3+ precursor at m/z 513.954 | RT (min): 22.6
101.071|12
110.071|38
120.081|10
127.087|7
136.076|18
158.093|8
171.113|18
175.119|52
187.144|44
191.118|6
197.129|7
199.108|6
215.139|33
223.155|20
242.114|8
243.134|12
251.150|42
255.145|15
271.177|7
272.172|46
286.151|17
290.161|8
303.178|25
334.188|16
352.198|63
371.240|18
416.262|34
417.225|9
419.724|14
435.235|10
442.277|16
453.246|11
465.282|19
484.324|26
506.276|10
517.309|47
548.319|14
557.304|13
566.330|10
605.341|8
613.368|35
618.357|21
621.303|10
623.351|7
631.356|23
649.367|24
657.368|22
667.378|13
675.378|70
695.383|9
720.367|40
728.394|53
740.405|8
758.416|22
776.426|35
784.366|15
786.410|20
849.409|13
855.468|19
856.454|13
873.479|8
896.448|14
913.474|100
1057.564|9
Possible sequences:
1. TIHLTTPTGTTIQR | very high
Theoretical neutral mass: 1538.8417 Da
Bond coverage: 12 of 13
Source protein: Alpha-2-macroglobulin (a2m, S6DEP8)
Location: 208-221
Species: Scylla paramamosain
Cleavage: one end was not made by the enzyme
Order not fixed by the main ion series: T1-I2
Fragment assignments: 675.378 = y6 | 352.198 = b3 | 175.119 = y1 | 517.309 = y4 | 187.144 = a2 | 251.150 = IH internal | 110.071 = imm. H | 776.426 = y7 | 416.262 = y3 | 215.139 = b2 | 303.178 = y2 | 649.367 = b6-H2O | 758.416 = y7-H2O | 657.368 = y6-H2O | 618.357 = y5 | 223.155 = IH-CO internal | 855.468 = y8-H2O | 465.282 = b4 | 171.113 = TP-CO internal | 286.151 = y2-NH3 | 548.319 = b5-H2O | 856.454 = y8-NH3 | 667.378 = b6 | 101.071 = imm. Q | 453.246 = HLTT internal | 566.330 = b5 | 1057.564 = y10-H2O | 158.093 = y1-NH3 | 873.479 = y8 | 197.129 = b2-H2O | 199.108 = TP internal

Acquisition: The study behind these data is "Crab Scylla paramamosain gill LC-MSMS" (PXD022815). The sample is from Scylla paramamosain. Gill proteins extracted with 8 M urea and sonication, cleaned up, separated by SDS-PAGE in five fractions, in-gel trypsin digestion, fractions pooled; C18 nanoLC with 194 min gradient on Orbitrap Fusion Lumos, DDA HCD; MaxQuant LFQ. Protein cleavage by trypsin. The spectra come from Orbitrap Fusion Lumos, and fragmentation was by HCD.